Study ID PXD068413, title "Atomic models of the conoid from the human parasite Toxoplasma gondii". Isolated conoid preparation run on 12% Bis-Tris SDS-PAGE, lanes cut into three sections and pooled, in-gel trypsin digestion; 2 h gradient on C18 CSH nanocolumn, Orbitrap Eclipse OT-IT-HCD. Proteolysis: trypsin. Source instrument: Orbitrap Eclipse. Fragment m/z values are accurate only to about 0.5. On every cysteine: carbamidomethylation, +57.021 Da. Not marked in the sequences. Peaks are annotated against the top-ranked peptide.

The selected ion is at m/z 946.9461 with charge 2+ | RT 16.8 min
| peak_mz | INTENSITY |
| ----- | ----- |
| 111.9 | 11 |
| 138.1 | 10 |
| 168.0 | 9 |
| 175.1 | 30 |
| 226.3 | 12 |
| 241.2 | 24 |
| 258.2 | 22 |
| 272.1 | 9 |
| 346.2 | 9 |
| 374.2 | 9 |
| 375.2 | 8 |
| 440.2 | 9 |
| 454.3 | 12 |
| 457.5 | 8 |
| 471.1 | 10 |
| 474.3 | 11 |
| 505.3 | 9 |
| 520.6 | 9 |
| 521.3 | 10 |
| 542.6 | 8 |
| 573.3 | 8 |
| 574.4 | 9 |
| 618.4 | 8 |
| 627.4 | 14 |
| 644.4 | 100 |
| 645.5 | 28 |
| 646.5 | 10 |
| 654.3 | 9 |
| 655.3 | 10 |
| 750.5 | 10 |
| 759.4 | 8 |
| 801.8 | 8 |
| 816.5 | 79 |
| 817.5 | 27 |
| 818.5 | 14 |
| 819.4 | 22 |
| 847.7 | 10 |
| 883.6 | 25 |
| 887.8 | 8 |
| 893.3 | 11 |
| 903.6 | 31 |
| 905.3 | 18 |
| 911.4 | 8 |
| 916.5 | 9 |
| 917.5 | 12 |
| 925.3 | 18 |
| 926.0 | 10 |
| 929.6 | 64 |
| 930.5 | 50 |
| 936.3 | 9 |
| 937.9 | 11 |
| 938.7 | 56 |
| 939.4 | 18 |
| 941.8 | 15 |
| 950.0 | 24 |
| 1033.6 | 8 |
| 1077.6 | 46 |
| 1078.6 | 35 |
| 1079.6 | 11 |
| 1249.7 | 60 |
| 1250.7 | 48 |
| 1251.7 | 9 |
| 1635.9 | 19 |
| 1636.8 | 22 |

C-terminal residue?
It is arginine (R).

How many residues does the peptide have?
Its length is 17 residues.

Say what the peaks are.
175.1 (y1) | 346.2 (y3) | 474.3 (y4) | 644.4 (y6) | 759.4 (y7) | 816.5 (y8) | 1635.9 (y15) | 258.2 (b2) | 1077.6 (b9) | 1249.7 (b11) | 627.4 (y6-NH3) | 887.8 (y16-H2O^2) | 241.2 (b2-NH3) | 618.4 (a5) | 457.5 (y9-H2O^2 or y4-NH3) | 937.9 (p-H2O^2) | 645.5 (y6 13C) | 817.5 (y8 13C) | 1078.6 (b9 13C) | 1250.7 (b11 13C) | 1636.8 (y15 13C)

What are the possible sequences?
TRPQYSQTDGDGLQGNR
Confidence in the match: 99%
Also possible: n/a

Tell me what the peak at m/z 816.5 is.
That peak, m/z 816.5, is y8: the last 8 residues (GDGLQGNR), charge 1+.

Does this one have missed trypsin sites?
No missed sites.